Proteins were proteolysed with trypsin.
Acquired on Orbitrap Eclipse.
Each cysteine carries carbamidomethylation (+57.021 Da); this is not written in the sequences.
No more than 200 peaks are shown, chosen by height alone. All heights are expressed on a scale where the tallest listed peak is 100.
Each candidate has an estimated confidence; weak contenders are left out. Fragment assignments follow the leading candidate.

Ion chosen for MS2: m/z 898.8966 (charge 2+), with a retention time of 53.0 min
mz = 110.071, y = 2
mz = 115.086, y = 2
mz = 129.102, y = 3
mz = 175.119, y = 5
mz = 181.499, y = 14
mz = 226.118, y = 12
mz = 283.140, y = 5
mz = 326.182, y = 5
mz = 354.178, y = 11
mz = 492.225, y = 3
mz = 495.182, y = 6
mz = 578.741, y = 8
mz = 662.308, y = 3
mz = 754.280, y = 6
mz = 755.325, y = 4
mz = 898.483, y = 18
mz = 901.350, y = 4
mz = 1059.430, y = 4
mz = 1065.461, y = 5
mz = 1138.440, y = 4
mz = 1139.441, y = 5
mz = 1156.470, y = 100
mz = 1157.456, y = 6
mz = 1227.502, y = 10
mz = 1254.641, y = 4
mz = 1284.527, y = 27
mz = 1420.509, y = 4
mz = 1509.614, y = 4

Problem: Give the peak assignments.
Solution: y1 (175.119), y3 (495.182), y5 (754.280), y6 (901.350), y8 (1059.430), y9 (1156.470), y9++ (578.741), y10 (1227.502), y11 (1284.527), y13++ (755.325), y9-NH3 (1139.441), internal PQ (226.118), internal PQG (283.140), internal PQGA (354.178)

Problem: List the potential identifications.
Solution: ISSPQGAPGTFCVCCR, secure, 99%

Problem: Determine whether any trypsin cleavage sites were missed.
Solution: No missed sites.

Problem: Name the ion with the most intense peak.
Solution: m/z 1156.470 is y9: the last 9 residues (PGTFCVCCR), charge 1+.

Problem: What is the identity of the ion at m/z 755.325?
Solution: Ion y13++ is the peak at m/z 755.325: the last 13 residues (PQGAPGTFCVCCR), charge 2+.